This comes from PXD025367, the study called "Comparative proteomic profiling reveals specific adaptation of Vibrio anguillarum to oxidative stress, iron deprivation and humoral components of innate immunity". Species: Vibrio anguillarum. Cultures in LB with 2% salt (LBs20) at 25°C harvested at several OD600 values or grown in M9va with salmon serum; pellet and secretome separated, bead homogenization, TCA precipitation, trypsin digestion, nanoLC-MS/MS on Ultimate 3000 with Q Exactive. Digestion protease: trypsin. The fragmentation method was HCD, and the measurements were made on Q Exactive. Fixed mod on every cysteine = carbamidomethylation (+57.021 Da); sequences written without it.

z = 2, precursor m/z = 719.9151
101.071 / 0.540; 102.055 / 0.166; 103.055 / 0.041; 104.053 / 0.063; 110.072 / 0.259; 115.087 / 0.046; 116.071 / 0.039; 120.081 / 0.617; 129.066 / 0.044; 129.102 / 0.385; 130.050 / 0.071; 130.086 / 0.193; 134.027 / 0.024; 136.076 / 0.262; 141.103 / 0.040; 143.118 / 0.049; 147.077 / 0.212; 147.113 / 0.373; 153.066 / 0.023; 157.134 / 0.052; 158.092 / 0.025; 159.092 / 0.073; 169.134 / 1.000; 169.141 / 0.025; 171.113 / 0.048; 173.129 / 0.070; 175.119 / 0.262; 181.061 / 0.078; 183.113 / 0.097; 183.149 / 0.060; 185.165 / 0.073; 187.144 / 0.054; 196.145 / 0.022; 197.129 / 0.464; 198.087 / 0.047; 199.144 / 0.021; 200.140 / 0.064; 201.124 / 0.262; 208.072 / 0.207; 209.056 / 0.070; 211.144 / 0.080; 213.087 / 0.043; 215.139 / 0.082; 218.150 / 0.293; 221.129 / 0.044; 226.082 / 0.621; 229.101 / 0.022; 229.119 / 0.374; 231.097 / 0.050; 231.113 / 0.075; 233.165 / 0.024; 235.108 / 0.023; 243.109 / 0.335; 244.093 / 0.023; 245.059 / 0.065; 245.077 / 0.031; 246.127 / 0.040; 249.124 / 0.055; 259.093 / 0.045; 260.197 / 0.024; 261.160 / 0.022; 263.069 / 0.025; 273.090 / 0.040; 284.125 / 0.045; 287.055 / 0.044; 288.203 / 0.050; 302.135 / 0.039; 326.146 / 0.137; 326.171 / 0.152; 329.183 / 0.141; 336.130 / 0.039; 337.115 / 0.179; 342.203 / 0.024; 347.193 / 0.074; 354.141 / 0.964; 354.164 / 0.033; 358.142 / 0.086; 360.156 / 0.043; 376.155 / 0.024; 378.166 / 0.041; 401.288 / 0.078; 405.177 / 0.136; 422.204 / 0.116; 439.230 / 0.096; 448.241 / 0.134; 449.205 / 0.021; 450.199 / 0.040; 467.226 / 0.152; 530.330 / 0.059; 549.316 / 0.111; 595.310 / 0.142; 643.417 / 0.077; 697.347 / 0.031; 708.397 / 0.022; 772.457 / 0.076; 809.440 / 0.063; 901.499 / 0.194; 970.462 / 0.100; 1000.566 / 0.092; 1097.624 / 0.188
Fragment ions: y1 at 175.119; y2 at 288.203; y3 at 401.288; y4 at 530.330; y5 at 643.417; y6 at 772.457; y7 at 901.499; y8 at 1000.566; y9 at 1097.624; y9++ at 549.316; b2 at 229.119; b3 at 342.203; y1-NH3 at 158.092; a2 at 201.124; E immonium at 102.055
Peptide: LDIPVEELEIIR (prob. 90%)
Elemental formula: C65H111N15O21
Monoisotopic mass: 1437.8079 Da
Bond coverage: 10 of 11
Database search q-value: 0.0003
Order not shown by the fragments: L1-D2